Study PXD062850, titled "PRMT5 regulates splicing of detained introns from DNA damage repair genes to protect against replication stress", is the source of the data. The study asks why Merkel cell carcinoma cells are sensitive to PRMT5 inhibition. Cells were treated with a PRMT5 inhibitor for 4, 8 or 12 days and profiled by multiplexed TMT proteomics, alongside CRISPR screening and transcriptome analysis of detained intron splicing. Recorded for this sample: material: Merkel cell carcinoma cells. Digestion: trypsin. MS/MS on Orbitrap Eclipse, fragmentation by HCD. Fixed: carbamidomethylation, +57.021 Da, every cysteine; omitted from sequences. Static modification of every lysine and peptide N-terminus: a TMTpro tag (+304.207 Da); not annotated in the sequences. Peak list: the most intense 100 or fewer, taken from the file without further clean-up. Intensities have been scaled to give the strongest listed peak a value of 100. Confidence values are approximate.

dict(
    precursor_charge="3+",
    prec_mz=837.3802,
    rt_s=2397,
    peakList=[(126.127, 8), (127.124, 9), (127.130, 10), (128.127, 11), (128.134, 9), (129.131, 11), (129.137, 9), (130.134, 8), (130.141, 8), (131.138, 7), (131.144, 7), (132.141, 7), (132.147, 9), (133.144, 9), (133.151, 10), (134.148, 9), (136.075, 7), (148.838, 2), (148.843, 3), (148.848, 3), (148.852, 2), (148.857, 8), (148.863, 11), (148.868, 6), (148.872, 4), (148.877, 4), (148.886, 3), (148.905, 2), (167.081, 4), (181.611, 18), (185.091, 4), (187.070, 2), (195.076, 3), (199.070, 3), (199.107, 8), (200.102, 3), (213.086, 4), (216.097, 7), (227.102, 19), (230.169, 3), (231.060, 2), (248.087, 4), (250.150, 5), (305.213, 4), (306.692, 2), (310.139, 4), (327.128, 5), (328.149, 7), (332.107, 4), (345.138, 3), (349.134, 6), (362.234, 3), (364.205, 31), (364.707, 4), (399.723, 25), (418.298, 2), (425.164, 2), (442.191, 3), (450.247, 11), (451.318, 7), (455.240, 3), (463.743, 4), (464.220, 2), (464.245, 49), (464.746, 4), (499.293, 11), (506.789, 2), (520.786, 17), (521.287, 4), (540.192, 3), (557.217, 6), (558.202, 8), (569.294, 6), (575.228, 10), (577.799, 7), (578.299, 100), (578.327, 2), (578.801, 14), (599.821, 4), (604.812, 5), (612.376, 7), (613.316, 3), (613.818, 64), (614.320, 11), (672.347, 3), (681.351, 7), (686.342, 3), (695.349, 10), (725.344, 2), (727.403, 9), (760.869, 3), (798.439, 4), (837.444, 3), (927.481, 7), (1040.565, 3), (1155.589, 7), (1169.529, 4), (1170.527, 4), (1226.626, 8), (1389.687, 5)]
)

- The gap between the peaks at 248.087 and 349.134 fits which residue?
  Difference 101.047, in line with threonine (T) (residue mass 101.048).

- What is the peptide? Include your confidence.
  GHLDAELDAYMAQTDPETND
ID confidence: 0.99
Runners-up: n/a

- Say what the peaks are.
  248.087 is y2 +ND, 349.134 is y3 +T, 575.228 is y5 +PE, 362.234 is b1 +G, 499.293 is b2 +H, 250.150 is b2(2+), 612.376 is b3 +L, 306.692 is b3(2+), 727.403 is b4 +D, 364.205 is b4(2+), 798.439 is b5 +A, 399.723 is b5(2+), 927.481 is b6 +E, 464.245 is b6(2+), 1040.565 is b7 +L, 520.786 is b7(2+), 1155.589 is b8 +D, 578.299 is b8(2+), 1226.626 is b9 +A, 613.818 is b9(2+), 1389.687 is b10 +Y, 695.349 is b10(2+), 760.869 is b11(2+) +M, 231.060 is y2-17, 332.107 is y3-17, 557.217 is y5-18, 558.202 is y5-17, 455.240 is b6-18(2+), 569.294 is b8-18(2+), 604.812 is b9-18(2+), 686.342 is b10-18(2+), 185.091 is int. DP-28, 187.070 is int. DA, 199.107 is int. PE-28, 200.102 is int. AQ, 213.086 is int. DP, 216.097 is int. TN, 227.102 is int. PE, 310.139 is int. PET-18, 327.128 is int. QTD-18, 328.149 is int. PET, 345.138 is int. QTD, 442.191 is int. QTDP, 136.075 is Y immonium, 305.213 is tag ion, 126.127 is tag reporter, 127.124 is tag reporter, 127.130 is tag reporter, 128.127 is tag reporter, 128.134 is tag reporter, 129.131 is tag reporter, 129.137 is tag reporter, 130.134 is tag reporter, 130.141 is tag reporter, 131.138 is tag reporter, 131.144 is tag reporter, 132.141 is tag reporter, 132.147 is tag reporter, 133.144 is tag reporter, 133.151 is tag reporter, 134.148 is tag reporter, 364.707 is b4(2+) iso1, 464.746 is b6(2+) iso1, 521.287 is b7(2+) iso1, 578.801 is b8(2+) iso1, 614.320 is b9(2+) iso1

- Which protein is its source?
  Chromatin target of PRMT1 protein (CHTOP, Q9Y3Y2), residues 229 to 248.